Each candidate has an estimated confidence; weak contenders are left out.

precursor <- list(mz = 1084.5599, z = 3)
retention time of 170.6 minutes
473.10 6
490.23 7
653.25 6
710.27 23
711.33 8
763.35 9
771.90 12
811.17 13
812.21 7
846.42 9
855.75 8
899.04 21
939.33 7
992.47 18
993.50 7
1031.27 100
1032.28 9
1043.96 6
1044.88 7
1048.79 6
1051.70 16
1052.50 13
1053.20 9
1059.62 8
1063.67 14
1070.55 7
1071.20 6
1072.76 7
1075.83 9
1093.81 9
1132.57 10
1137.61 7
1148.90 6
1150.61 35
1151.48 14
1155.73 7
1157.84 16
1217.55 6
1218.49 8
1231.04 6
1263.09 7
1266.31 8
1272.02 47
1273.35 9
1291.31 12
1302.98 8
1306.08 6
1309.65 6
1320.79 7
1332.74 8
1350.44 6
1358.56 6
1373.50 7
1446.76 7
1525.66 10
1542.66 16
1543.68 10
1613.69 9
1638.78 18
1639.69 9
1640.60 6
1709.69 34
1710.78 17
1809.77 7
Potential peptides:
- [TMT6plex]-QLAYSTVGTPDYIAPEVFMQTGYNK[TMT6plex] (99%)
Molecular formula: C143[13C]8H229N31[15N]2O44S
Calculated mass: 3250.6626 Da
Mass error: -1.5 ppm
Explained intensity: 50%
Backbone bonds with an ion: 12 of 24
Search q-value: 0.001
Organism: Homo sapiens
Observed mass: 3250.658 Da
Order taken from the database: Q1-S5, T6-V7, G8-T9, P10-Y12, P15-V17, Q20-T21, N24-K25
Labelled peaks: 490.23: y2, 653.25: y3, 710.27: y4, 939.33: y6, 1070.55: y7, 1217.55: y8, 1542.66: y11, 771.90: y11++, 1613.69: y12, 1051.70: y16++, 1231.04: y20++, 992.47: b7, 1150.61: b9, 1525.66: b12, 763.35: b12++, 1638.78: b13, 1709.69: b14, 1272.02: b21++, 473.10: y2-NH3, 1132.57: b9-H2O, 846.42: b14-H2O++, 1291.31: b22-H2O++, 711.33: y4 iso1, 993.50: b7 iso1, 1151.48: b9 iso1, 1543.68: y11 iso1, 1639.69: b13 iso1, 1710.78: b14 iso1

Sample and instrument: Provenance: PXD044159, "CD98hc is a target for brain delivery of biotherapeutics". Material from Homo sapiens was analysed. Digestion: trypsin. The measurements used Orbitrap Fusion as the mass spectrometer and CID for fragmentation. Fragment masses are of low resolution, good to about 0.5 m/z.